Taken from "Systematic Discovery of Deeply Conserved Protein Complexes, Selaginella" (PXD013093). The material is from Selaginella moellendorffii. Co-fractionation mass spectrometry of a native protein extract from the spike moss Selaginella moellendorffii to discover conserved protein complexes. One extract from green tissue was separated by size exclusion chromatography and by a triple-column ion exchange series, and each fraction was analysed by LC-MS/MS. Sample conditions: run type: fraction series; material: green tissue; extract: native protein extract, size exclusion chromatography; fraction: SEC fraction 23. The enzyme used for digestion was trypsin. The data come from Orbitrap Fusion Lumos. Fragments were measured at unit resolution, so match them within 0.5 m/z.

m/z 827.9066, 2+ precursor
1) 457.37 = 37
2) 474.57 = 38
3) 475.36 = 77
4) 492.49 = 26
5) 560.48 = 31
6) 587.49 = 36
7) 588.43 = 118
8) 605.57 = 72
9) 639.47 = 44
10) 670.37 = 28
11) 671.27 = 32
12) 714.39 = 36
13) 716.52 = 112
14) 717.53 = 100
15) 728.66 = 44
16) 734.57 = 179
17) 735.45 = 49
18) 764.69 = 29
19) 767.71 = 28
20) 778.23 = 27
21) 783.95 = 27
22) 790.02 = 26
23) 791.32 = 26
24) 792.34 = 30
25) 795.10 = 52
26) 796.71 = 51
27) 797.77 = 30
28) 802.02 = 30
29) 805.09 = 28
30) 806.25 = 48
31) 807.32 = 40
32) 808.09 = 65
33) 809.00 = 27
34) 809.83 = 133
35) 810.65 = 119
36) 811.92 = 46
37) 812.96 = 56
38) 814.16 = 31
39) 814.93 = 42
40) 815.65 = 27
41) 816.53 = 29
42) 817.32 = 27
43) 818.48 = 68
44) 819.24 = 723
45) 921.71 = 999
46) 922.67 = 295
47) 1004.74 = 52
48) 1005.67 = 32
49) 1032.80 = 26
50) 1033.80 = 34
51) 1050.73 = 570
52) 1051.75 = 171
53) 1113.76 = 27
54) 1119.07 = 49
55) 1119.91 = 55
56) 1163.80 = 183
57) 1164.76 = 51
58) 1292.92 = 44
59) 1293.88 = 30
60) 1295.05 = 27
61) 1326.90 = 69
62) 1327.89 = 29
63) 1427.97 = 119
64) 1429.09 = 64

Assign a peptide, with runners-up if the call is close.
QVTYIEPGQETSFR - 99%

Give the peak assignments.
| m/z | ion |
|---|---|
| 639.47 | y5 |
| 767.71 | y6 |
| 921.71 | y8 |
| 1050.73 | y9 |
| 1163.80 | y10 |
| 1326.90 | y11 |
| 1427.97 | y12 |
| 605.57 | b5 |
| 734.57 | b6 |
| 474.57 | b4-H2O |
| 475.36 | b4-NH3 |
| 587.49 | b5-H2O |
| 588.43 | b5-NH3 |
| 716.52 | b6-H2O |
| 819.24 | prec-H2O^2 |
| 735.45 | b6 13C |
| 922.67 | y8 13C |
| 1051.75 | y9 13C |
| 1164.76 | y10 13C |
| 1327.89 | y11 13C |
| 1429.09 | y12 13C |

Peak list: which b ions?
b5 and b6.

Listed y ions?
y5, y6, y8, y9, y10, y11 and y12.

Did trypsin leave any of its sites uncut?
No missed sites.